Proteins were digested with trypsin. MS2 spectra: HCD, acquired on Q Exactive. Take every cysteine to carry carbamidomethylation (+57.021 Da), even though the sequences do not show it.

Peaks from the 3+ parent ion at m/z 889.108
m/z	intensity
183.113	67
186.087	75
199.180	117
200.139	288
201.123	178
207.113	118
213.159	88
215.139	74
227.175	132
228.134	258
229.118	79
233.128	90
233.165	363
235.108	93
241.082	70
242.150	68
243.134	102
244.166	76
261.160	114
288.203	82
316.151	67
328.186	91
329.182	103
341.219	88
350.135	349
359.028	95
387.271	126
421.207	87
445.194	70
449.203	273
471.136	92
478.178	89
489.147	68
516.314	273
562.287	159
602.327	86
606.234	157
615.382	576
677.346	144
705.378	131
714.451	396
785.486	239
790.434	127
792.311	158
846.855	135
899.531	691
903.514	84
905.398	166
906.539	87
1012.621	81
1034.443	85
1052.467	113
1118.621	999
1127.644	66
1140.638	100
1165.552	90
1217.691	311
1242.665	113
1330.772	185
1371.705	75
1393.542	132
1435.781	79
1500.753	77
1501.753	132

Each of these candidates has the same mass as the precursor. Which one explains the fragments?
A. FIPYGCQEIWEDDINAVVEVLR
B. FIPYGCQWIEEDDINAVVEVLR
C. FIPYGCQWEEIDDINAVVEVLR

Select B (FIPYGCQWIEEDDINAVVEVLR). How many b and y ions does each candidate match? 12 for A, 15 for B and 12 for C.

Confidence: 99%
Ions assigned:
m/z 233.17: a2
m/z 261.16: b2
m/z 288.20: y2
m/z 328.19: internal VVE
m/z 387.27: y3
m/z 478.18: internal PYGC
m/z 489.15: internal EEDD
m/z 516.31: y4
m/z 606.23: internal PYGCQ
m/z 615.38: y5
m/z 714.45: y6
m/z 785.49: y7
m/z 792.31: internal PYGCQW
m/z 899.53: y8
m/z 1012.62: y9
m/z 1052.47: b8
m/z 1127.64: y10
m/z 1165.55: b9
m/z 1242.67: y11
m/z 1371.71: y12
m/z 1500.75: y13
m/z 1501.75: y13 iso1